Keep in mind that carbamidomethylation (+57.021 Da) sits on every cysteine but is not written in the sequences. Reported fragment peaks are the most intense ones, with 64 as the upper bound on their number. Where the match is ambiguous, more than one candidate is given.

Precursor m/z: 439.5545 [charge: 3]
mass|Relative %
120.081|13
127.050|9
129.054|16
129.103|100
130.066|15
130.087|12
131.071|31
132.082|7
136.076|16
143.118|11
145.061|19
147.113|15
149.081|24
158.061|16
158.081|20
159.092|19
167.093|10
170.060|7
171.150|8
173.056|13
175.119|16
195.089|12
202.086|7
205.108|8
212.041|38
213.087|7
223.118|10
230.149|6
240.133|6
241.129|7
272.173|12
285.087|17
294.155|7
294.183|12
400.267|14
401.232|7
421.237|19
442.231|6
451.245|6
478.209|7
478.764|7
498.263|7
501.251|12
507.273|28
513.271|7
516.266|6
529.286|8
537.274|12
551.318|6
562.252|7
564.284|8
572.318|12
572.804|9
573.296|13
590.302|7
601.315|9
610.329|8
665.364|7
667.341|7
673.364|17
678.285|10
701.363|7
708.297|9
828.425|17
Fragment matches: {"147.113": "y(1) +K", "294.183": "y(2) +F", "551.318": "y(4) +EK", "665.364": "y(5) +N", "828.425": "y(6) +Y", "478.764": "y(7)++ +K", "529.286": "y(8)++ +T", "572.804": "y(9)++ +S", "601.315": "y(10)++ +G", "173.056": "b(2) +DG", "129.103": "y(1)-H2O", "130.087": "y(1)-NH3", "145.061": "a(2)", "120.081": "F immonium", "136.076": "Y immonium"}
Proposed sequence: DGSTKYNEKFK
Probability: 0.99
Modified residues: none
Calculated monoisotopic mass: 1315.6408 Da
Share of listed intensity explained: 31%
Backbone bonds with an ion: 9 of 10
Precursor neutral mass: 1315.642 Da
Residues the ladder does not order: E8-K9

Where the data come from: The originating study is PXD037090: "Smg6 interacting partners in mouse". Material from Mus musculus was analysed. Sample details: material: testis lysate; treatment: immunoprecipitation with anti-SMG6. The protease used was trypsin. For these measurements the instrument was LTQ Orbitrap Elite and fragmentation was done by HCD.